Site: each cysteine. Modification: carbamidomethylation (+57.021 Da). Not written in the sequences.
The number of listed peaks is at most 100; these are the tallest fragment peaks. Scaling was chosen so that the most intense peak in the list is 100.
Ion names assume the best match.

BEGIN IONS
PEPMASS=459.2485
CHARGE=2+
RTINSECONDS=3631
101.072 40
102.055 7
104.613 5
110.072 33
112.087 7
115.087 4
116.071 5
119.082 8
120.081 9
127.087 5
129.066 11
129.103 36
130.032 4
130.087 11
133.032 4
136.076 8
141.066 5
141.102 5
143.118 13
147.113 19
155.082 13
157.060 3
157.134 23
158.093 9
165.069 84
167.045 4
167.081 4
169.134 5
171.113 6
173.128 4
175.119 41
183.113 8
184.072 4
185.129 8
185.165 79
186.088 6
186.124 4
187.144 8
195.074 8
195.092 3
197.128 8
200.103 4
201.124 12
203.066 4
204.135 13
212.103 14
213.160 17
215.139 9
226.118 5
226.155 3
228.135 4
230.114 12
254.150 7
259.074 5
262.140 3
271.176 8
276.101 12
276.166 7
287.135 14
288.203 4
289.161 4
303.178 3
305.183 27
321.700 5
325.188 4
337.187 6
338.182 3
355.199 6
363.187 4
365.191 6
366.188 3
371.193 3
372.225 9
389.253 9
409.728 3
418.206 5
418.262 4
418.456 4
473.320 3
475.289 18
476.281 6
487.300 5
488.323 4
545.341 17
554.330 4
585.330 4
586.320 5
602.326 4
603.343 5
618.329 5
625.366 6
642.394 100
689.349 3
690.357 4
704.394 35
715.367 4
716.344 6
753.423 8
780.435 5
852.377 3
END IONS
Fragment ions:
101.07,Imm-Q
112.09,Imm-R-NH3
158.09,y1-NH3
175.12,y1
212.10,b2-CH4SO
254.15,PGV internal
259.07,b2-NH3
271.18,y2-NH3
276.10,b2
288.20,y2
321.70,y6²⁺
355.20,PGVT internal
372.23,y3-NH3
389.25,y3
488.32,y4
545.34,y5
625.37,y6-NH3
642.39,y6
753.42,y7-NH3
Interpretation: M[Oxidation]QPGVTLR (0.99)
PTMs: oxidation on M1
Molecular formula: C38H68N12O12S
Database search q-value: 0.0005
Source protein: Aconitate hydratase B (acnB, A0A0H3LKS2)
Protein positions: 543-550
Organism: Bordetella bronchiseptica
Precursor neutral mass: 916.482 Da
Likely also present: VITQGITGK [z=2] - y1 147.11, y2 204.14, b2 213.16, y3 305.18, y5 475.29, y6 603.34, y7 704.39

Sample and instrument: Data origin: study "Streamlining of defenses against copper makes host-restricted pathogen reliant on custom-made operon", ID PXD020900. Organism of origin: Bordetella bronchiseptica. The sample: material: cells; medium: Stainer-Scholte medium. The protease here was trypsin. Instrument | Q Exactive.